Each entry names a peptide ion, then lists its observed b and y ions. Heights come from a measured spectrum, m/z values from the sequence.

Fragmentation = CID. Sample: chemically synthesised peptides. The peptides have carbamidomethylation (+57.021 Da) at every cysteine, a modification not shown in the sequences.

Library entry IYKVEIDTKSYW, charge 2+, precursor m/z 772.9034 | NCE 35
(1340.710 210) [b11]
(1268.652 130) [y10]
(1177.646 140) [b10]
(1140.557 649) [y9]
(1090.614 230) [b9]
(1041.489 779) [y8]
(962.519 120) [b8]
(912.446 400) [y7]
(861.472 330) [b7]
(799.362 450) [y6]
(746.445 480) [b6]
(716.361 260) [y11²⁺]
(684.335 490) [y5]
(670.858 999) [b11²⁺]
(634.830 999) [y10²⁺]
(633.361 300) [b5]
(589.327 100) [b10²⁺]
(583.287 130) [y4]
(570.782 30) [y9²⁺]
(545.811 40) [b9²⁺]
(504.318 539) [b4]
(481.763 20) [b8²⁺]
(456.727 20) [y7²⁺]
(455.193 50) [y3]
(405.250 130) [b3]
(368.160 120) [y2]
(277.155 60) [b2]

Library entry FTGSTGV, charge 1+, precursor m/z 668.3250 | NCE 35
(551.246 999) [b6]
(521.257 224) [y6]
(494.225 896) [b5]
(420.209 517) [y5]
(393.177 603) [b4]
(363.187 190) [y4]
(306.145 121) [b3]
(276.155 190) [y3]
(249.123 241) [b2]

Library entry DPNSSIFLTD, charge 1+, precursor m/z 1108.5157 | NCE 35
(993.489 40) [y9]
(975.478 799) [b9]
(896.436 50) [y8]
(874.430 999) [b8]
(782.393 20) [y7]
(761.346 330) [b7]
(614.278 110) [b6]
(501.194 20) [b5]
(414.162 20) [b4]

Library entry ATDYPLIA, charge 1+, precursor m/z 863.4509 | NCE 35
(774.403 999) [b7]
(691.366 20) [y6]
(661.319 150) [b6]
(576.339 50) [y5]
(548.235 30) [b5]
(451.182 20) [b4]
(413.276 270) [y4]